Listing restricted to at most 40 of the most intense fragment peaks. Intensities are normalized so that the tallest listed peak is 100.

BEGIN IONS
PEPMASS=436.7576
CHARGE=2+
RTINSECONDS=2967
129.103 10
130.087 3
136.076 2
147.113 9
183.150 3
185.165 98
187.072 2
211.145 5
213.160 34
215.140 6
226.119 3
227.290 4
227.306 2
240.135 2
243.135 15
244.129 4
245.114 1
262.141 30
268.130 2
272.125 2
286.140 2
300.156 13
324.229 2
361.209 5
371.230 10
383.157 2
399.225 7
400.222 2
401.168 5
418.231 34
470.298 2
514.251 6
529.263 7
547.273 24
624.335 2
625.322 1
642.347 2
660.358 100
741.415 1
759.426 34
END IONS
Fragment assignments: y1-H2O 129.10, y1-NH3 130.09, y1 147.11, a2 185.17, int EG 187.07, b2 213.16, int LE-CO 215.14, int LE 243.14, y2-H2O 244.13, y2-NH3 245.11, y2 262.14, int EGV-H2O 268.13, int GVD 272.13, int EGV 286.14, int LEG 300.16, y3 361.21, int VLEG 399.23, y4-H2O 400.22, int EGVD 401.17, y4 418.23, y5-H2O 529.26, y5 547.27, y6-H2O 642.35, y6 660.36, y7-H2O 741.42, y7 759.43
Candidate: IVLEGVDK (prob. 99%)
Modified residues: none | Molecular formula: C39H69N9O13 | Matched intensity: 91% | Observed mass: 871.501 Da | Residues the ladder does not order: none

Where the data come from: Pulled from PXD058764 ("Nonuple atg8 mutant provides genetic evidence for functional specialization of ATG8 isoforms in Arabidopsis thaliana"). Sample organism: Arabidopsis thaliana. Sample conditions: strain: Col-0; material: seedlings, 7-day-old; extract: streptavidin pull-down of biotinylated proteins, on-bead trypsin digest. Digestion enzyme: trypsin. MS2 spectra: HCD, acquired on Orbitrap Exploris 480.